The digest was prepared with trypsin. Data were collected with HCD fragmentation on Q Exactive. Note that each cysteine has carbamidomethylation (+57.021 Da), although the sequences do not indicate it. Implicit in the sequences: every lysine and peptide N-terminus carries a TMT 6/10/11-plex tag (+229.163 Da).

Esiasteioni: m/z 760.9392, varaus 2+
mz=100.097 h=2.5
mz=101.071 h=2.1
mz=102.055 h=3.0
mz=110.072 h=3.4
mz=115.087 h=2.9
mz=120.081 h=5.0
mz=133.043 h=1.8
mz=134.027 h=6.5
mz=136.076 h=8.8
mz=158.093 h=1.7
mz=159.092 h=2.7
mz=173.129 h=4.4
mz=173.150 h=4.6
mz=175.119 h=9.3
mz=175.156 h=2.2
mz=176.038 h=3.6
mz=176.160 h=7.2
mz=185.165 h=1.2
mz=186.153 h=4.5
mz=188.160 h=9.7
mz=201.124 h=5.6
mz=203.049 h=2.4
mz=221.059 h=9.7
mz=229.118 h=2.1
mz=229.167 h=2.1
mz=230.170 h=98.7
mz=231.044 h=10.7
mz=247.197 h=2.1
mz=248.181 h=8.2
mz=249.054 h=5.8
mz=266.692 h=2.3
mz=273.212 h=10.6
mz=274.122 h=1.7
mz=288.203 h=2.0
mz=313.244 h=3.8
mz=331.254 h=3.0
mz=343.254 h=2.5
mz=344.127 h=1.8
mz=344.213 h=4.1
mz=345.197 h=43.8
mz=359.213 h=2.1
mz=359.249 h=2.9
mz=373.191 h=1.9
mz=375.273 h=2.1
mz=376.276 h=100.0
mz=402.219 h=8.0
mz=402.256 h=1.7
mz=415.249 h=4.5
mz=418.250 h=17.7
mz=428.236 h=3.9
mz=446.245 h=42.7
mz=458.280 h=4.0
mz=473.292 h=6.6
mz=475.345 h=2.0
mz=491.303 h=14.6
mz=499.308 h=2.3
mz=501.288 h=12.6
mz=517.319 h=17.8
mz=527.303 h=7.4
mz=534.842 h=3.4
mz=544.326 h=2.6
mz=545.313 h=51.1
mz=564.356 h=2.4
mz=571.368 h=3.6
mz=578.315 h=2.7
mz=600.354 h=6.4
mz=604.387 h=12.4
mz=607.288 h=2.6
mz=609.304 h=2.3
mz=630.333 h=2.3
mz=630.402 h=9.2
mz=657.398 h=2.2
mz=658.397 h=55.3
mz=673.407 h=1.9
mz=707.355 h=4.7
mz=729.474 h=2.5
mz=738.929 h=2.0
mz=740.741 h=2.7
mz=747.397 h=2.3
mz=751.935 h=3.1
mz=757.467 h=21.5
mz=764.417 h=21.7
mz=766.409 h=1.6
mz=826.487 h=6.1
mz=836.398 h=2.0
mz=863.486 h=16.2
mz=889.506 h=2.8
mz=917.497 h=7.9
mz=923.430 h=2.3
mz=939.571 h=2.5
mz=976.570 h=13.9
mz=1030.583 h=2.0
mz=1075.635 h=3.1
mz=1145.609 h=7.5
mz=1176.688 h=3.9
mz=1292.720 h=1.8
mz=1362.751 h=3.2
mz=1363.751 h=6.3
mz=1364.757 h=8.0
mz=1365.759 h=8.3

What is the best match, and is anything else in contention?
* DTVLVCLDK, very strong

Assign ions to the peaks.
133.043 = imm. C(cam) | 173.129 = TV-CO internal | 201.124 = TV internal | 229.118 = LD internal | 230.170 = intact tag | 274.122 = CL internal | 345.197 = b(1) | 359.249 = y(1)-NH3 | 373.191 = LVC internal | 376.276 = y(1) | 418.250 = a(2) | 428.236 = b(2)-H2O | 446.245 = b(2) | 473.292 = y(2)-H2O | 491.303 = y(2) | 517.319 = a(3) | 527.303 = b(3)-H2O | 545.313 = b(3) | 604.387 = y(3) | 630.402 = a(4) | 658.397 = b(4) | 729.474 = a(5) | 747.397 = y(4)-NH3 | 751.935 = precursor-H2O(2+) | 757.467 = b(5) | 764.417 = y(4) | 863.486 = y(5) | 889.506 = a(6) | 917.497 = b(6) | 976.570 = y(6) | 1030.583 = b(7) | 1075.635 = y(7) | 1145.609 = b(8) | 1176.688 = y(8)

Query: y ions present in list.
y1, y2, y3, y4, y5, y6, y7 and y8.